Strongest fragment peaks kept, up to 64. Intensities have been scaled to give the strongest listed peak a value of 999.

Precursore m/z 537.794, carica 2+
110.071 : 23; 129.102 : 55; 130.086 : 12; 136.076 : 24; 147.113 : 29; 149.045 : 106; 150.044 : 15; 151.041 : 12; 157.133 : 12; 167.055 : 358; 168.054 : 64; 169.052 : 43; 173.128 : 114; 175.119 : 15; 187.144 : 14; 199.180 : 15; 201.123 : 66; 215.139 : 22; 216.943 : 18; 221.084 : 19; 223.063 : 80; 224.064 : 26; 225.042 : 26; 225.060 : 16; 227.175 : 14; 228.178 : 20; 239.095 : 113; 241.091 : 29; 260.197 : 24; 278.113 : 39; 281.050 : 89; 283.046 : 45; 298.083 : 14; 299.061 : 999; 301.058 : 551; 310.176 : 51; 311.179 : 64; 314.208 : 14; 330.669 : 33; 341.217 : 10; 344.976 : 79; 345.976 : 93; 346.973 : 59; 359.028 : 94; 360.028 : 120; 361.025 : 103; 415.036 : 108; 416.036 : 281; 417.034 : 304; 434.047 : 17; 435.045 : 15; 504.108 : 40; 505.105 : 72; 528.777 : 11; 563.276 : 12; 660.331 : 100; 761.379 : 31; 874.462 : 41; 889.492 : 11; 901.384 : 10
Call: SILTPSNSGAK, 0.90
Molecular formula: C45H79N13O17 | Theoretical neutral mass: 1073.5717 Da | Intensity explained: 10% | Bond coverage: 5 of 10 | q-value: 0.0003 | From protein: Peroxisomal membrane protein MPV17 and related proteins (A0A0F7SF46) | Residues: 97-107 | Organism: Phaffia rhodozyma | Measured neutral mass: 1073.573 Da | Order taken from the database: S1-I2, S6-A10
Labelled peaks:
110.071 : 23 "?"; 129.102 : 55 "y1-H2O"; 130.086 : 12 "y1-NH3"; 136.076 : 24 "?"; 147.113 : 29 "y1"; 149.045 : 106 "?"; 150.044 : 15 "?"; 151.041 : 12 "?"; 157.133 : 12 "?"; 167.055 : 358 "?"; 168.054 : 64 "?"; 169.052 : 43 "?"; 173.128 : 114 "a2"; 175.119 : 15 "?"; 187.144 : 14 "?"; 199.180 : 15 "?"; 201.123 : 66 "b2"; 215.139 : 22 "?"; 216.943 : 18 "?"; 221.084 : 19 "?"; 223.063 : 80 "?"; 224.064 : 26 "?"; 225.042 : 26 "?"; 225.060 : 16 "?"; 227.175 : 14 "?"; 228.178 : 20 "?"; 239.095 : 113 "?"; 241.091 : 29 "?"; 260.197 : 24 "?"; 278.113 : 39 "?"; 281.050 : 89 "?"; 283.046 : 45 "?"; 298.083 : 14 "?"; 299.061 : 999 "?"; 301.058 : 551 "?"; 310.176 : 51 "?"; 311.179 : 64 "?"; 314.208 : 14 "b3"; 330.669 : 33 "y7++"; 341.217 : 10 "?"; 344.976 : 79 "?"; 345.976 : 93 "?"; 346.973 : 59 "?"; 359.028 : 94 "?"; 360.028 : 120 "?"; 361.025 : 103 "?"; 415.036 : 108 "?"; 416.036 : 281 "?"; 417.034 : 304 "?"; 434.047 : 17 "?"; 435.045 : 15 "?"; 504.108 : 40 "?"; 505.105 : 72 "?"; 528.777 : 11 "?"; 563.276 : 12 "y6"; 660.331 : 100 "y7"; 761.379 : 31 "y8"; 874.462 : 41 "y9"; 889.492 : 11 "?"; 901.384 : 10 "?"

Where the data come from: Biological source: Phaffia rhodozyma. Conditions of this sample: strain: CBS 6938; material: cells; time: 12 h culture; extract: K-ε-GG ubiquitin remnant peptide enrichment. The protease used was trypsin. Acquisition: HCD on Q Exactive HF-X.